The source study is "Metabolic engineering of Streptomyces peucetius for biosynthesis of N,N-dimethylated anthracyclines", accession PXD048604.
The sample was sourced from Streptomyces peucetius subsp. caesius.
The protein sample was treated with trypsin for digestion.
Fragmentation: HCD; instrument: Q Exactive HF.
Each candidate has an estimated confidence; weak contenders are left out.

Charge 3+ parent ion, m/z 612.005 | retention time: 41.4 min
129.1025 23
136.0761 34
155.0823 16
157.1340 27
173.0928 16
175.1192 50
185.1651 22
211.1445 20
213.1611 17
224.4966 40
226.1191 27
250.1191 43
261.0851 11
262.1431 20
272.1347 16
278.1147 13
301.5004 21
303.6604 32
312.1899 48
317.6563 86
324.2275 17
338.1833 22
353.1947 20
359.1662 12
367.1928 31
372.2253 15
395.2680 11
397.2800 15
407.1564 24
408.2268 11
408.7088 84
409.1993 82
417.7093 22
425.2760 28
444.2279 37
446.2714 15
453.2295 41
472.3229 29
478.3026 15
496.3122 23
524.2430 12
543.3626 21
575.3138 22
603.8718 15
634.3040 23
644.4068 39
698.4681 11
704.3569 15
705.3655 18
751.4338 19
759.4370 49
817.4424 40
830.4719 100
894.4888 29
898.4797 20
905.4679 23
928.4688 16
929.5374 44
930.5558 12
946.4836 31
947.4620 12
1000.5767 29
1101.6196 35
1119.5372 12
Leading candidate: DRHPQVTAVADTAALIR - 0.99
PTMs: none; Formula: C78H132N26O25; Calculated mass: 1832.9857 Da; Bond coverage: 12 of 16; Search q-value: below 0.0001; Order taken from the database: D1-R2, P4-Q5, A14-I16
Ions assigned: internal-TA-H2O = 155.0823; internal-TA = 173.0928; y1 = 175.1192; internal-PQ = 226.1191; b2 = 272.1347; b5^2+ = 317.6563; b6^2+ = 367.1928; b7-H2O^2+ = 408.7088; b3 = 409.1993; b7^2+ = 417.7093; b8-H2O^2+ = 444.2279; b8^2+ = 453.2295; y4 = 472.3229; y5 = 543.3626; b5 = 634.3040; y6 = 644.4068; y7 = 759.4370; y8 = 830.4719; b8 = 905.4679; y9 = 929.5374; y10 = 1000.5767; y11 = 1101.6196